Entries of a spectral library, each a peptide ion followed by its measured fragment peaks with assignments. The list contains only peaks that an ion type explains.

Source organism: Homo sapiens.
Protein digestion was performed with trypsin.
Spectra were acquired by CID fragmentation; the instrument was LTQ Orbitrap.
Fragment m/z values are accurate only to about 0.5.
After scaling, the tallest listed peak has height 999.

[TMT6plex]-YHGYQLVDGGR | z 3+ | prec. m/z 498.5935
265.8:24 = b2(2+)
289.1:190 = y3
372.8:24 = y7(2+)
375.8:124 = b4(2+)
404.2:172 = y4
405.1:38 = y4 M+1
439.8:999 = b5(2+)
492.9:171 = precursor-18(3+)
503.2:49 = y5
504.2:14 = y5 M+1
530.3:88 = b2
545.8:80 = b7(2+)
587.2:71 = b3
588.2:21 = b3 M+1
603.3:167 = b8(2+)
616.3:258 = y6
617.3:66 = y6 M+1
744.5:117 = y7
750.3:81 = b4
751.3:29 = b4 M+1
Estimated confidence: 99%